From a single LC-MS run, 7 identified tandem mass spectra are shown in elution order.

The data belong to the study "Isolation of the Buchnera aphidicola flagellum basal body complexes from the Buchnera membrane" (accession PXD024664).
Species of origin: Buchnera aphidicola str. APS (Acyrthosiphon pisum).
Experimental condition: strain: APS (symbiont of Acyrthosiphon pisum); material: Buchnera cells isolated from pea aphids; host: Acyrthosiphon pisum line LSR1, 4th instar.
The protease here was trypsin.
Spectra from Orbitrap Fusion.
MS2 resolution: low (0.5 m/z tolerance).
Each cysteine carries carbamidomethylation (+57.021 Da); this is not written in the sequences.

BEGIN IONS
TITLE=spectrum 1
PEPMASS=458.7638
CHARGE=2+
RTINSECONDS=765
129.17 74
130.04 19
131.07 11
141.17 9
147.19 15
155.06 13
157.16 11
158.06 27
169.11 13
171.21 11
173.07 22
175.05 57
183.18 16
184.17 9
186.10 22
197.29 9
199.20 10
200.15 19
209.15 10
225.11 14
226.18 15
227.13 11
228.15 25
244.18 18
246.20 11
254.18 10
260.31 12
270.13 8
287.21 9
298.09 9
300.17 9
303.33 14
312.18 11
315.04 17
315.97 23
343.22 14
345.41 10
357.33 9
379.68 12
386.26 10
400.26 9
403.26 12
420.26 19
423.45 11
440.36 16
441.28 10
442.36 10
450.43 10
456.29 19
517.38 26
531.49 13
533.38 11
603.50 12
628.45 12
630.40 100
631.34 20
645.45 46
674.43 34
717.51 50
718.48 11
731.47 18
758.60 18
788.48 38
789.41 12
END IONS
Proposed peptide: KASINIDR
Estimated confidence: confident
Other candidates: none close
Mods: none
Matched intensity: 34%
Cleavages seen: 6 of 7
Interpreted peaks:
y1	175.05
y3	403.26
y4	517.38
y5	630.40
y6	717.51
y7	788.48
b2	200.15
b3	287.21
b4	400.26
y1-H2O	157.16
b2-NH3	183.18
b3-NH3	270.13
y5+i	631.34
y6+i	718.48
y7+i	789.41

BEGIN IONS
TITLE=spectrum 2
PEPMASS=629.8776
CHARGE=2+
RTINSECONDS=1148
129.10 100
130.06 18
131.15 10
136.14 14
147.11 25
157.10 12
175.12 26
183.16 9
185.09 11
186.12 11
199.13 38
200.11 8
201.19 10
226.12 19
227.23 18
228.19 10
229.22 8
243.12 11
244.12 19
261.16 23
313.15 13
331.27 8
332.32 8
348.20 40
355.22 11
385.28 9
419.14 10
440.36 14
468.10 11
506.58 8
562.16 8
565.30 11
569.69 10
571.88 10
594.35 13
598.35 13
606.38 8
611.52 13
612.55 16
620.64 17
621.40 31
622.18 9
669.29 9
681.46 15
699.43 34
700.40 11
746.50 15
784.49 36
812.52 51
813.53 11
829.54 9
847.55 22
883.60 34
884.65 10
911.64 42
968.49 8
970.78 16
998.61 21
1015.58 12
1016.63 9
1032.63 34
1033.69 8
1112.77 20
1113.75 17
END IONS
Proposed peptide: RVVIGSSIVSNK
Estimated confidence: confident
Other candidates: none close
Mods: none
Matched intensity: 42%
Cleavages seen: 6 of 11
Interpreted peaks:
y1	147.11
y2	261.16
y3	348.20
b3	355.22
b7	699.43
b8	812.52
b9	911.64
b10	998.61
b11	1112.77
y2-H2O	243.12
y2-NH3	244.12
b6-H2O	594.35
b7-H2O	681.46
a1	129.10
a4	440.36
b7+i	700.40
b8+i	813.53
b11+i	1113.75

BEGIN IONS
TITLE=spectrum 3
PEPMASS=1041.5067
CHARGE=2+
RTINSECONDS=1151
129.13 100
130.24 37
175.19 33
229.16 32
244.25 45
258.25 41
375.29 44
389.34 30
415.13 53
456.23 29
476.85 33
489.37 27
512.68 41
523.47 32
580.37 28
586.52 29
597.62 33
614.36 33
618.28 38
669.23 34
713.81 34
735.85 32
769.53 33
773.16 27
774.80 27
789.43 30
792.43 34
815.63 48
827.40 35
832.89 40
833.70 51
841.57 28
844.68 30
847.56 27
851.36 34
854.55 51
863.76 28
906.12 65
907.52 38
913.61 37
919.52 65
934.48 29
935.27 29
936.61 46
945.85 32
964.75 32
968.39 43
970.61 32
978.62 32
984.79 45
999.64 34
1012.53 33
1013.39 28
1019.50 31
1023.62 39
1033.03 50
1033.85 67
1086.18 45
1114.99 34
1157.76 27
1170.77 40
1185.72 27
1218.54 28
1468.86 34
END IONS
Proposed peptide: KVVESAVANAEHNDGADIDK
Estimated confidence: probable
Other candidates: none close
Mods: none
Matched intensity: 15%
Cleavages seen: 5 of 19
Interpreted peaks:
y3	375.29
y6	618.28
y8	847.56
y14	1468.86
b4	456.23
b6	614.36
y1-H2O	129.13
b12-NH3	1218.54
a6	586.52

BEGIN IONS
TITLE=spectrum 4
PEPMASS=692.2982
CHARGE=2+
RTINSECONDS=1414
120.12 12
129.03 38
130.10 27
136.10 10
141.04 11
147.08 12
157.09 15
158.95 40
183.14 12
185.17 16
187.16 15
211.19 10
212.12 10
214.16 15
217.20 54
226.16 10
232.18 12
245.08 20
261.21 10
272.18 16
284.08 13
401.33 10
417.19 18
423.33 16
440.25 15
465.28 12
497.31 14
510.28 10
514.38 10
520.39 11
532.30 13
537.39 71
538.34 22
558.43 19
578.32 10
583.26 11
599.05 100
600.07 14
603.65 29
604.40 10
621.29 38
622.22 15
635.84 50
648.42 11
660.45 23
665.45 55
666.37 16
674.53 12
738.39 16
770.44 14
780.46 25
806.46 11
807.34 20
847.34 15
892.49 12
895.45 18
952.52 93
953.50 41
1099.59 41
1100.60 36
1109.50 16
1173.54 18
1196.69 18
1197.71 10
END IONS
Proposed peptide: LPGCSMCLGM[Oxidation]NK
Estimated confidence: probable
Other candidates: none close
Mods: oxidation on M10
Matched intensity: 15%
Cleavages seen: 7 of 11
Interpreted peaks:
y1	147.08
y2	261.21
y4	465.28
y5	578.32
y6	738.39
y10	1173.54
y11(2+)	635.84
b2	211.19
b7	806.46
y1-H2O	129.03
b5-H2O	497.31
a2	183.14

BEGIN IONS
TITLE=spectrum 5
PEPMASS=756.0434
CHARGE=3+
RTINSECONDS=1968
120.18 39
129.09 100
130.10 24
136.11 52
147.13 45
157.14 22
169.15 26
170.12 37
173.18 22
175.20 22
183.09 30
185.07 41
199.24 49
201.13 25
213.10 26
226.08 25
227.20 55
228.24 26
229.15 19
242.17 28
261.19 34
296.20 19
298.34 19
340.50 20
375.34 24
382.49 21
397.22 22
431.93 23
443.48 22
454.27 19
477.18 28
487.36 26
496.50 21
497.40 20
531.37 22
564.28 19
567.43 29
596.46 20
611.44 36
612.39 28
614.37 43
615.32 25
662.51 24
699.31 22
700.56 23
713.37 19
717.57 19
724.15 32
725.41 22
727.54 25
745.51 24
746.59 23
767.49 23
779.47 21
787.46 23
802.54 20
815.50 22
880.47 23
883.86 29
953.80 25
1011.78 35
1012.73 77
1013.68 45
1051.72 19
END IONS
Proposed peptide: KLVENMVFLYDNHTDSVNK
Estimated confidence: probable
Other candidates: none close
Mods: none
Matched intensity: 22%
Cleavages seen: 4 of 18
Interpreted peaks:
y1	147.13
y2	261.19
y17(2+)	1012.73
b2	242.17
b13(2+)	802.54
y1-H2O	129.09
b18-H2O(2+)	1051.72
imm. F	120.18
imm. Y	136.11

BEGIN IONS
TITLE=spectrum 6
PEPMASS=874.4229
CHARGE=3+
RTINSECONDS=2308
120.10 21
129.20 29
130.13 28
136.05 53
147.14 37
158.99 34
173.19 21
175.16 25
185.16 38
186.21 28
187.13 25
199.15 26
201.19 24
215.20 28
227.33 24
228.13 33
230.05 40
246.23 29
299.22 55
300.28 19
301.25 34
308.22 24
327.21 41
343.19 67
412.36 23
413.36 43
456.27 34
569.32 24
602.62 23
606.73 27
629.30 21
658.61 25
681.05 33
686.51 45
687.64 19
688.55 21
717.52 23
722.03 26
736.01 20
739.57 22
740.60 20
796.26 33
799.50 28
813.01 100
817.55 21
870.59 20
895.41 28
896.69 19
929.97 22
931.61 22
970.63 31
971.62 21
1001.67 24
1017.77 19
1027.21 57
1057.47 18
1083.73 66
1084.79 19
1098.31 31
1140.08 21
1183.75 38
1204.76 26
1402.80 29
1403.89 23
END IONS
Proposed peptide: NDLLILTADHGCDPTWIGTDHTR
Estimated confidence: confident
Other candidates: none close
Mods: only the fixed ones
Matched intensity: 30%
Cleavages seen: 11 of 22
Interpreted peaks:
y1	175.16
y3	413.36
y5	629.30
y6	686.51
y7	799.50
y10	1183.75
y17(2+)	970.63
y18(2+)	1027.21
y19(2+)	1083.73
y20(2+)	1140.08
b2	230.05
b3	343.19
b4	456.27
b5	569.32
imm. W	158.99
y6+i	687.64

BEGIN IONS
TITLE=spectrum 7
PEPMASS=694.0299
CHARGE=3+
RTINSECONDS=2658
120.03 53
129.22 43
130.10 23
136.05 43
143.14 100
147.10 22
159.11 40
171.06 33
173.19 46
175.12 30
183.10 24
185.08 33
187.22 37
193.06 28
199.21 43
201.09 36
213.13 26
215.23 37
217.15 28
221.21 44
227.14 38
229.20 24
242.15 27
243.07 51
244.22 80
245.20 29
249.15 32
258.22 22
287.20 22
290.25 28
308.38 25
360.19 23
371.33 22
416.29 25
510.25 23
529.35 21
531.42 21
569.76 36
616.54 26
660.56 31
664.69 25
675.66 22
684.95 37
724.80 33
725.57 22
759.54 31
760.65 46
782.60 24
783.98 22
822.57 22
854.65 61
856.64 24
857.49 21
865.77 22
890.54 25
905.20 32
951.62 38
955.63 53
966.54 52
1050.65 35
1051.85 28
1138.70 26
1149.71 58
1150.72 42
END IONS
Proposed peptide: AVTTGMAEGIVVESFLDKGR
Estimated confidence: confident
Other candidates: none close
Mods: none
Matched intensity: 37%
Cleavages seen: 12 of 19
Interpreted peaks:
y1	175.12
y3	360.19
y7	822.57
y8	951.62
y9	1050.65
y10	1149.71
y12(2+)	660.56
y13(2+)	724.80
y14(2+)	760.65
y16(2+)	854.65
y17(2+)	905.20
y18(2+)	955.63
b2	171.06
a2	143.14
a3	244.22
b14-H2O(2+) or y19-H2O(3+)	664.69
imm. F	120.03
y10+i	1150.72